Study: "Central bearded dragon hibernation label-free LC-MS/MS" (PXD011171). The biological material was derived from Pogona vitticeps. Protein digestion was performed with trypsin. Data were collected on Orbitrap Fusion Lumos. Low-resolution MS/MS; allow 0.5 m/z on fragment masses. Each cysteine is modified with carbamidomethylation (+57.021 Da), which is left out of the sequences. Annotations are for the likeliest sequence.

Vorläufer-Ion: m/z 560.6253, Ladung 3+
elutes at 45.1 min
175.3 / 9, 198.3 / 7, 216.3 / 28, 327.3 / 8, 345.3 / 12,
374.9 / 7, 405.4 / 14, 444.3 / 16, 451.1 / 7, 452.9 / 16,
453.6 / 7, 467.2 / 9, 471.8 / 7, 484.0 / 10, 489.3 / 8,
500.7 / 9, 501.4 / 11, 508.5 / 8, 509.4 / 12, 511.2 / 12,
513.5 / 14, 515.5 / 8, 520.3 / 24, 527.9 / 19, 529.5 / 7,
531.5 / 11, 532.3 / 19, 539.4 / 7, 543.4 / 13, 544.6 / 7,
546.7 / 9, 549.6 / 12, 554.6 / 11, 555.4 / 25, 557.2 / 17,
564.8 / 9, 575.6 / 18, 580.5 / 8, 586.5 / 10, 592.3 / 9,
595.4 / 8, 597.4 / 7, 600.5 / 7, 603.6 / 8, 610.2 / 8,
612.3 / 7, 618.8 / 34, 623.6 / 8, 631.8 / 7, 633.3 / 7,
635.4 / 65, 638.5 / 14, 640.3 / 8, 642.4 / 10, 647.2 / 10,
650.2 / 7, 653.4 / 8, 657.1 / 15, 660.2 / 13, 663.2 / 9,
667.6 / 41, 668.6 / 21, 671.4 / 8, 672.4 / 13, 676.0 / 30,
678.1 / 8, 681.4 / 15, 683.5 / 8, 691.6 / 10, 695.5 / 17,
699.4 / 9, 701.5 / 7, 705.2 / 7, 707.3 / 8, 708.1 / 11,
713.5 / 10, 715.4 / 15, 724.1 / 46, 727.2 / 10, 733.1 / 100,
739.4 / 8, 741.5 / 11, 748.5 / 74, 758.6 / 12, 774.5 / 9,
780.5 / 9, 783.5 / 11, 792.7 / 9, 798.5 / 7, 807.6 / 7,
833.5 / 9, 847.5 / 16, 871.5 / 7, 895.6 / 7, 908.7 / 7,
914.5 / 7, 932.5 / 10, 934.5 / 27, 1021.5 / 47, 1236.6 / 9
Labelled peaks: y1 +R 175.3, y3 +MV 405.4, y4 +D 520.3, y5 +D 635.4, y6 +L 748.5, y6(2+) 374.9, y7 +V 847.5, y8 +S 934.5, y9 +S 1021.5, y10(2+) +K 575.6, y11 +S 1236.6, y11(2+) 618.8, y13(2+) +EV 733.1, b2 +SK 216.3, b3 +E 345.3, b4 +V 444.3, b8 833.5, b9 +V 932.5, b12(2+) +LDD 638.5, y13-18(2+) 724.1, b2-18 198.3, b6-17 642.4, b9-18 914.5
Likeliest peptide: SKEVSKSSVLDDMVR [99%]
Formula: C69H122N20O26S | Precursor mass error: -1.1 ppm | Intensity explained: 42% | Backbone bonds with an ion: 12 of 14 | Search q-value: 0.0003 | From protein: inositol-3-phosphate synthase (ISYNA1, A0ABM5ELC1) | Organism: Pogona vitticeps | Neutral mass: 1678.854 Da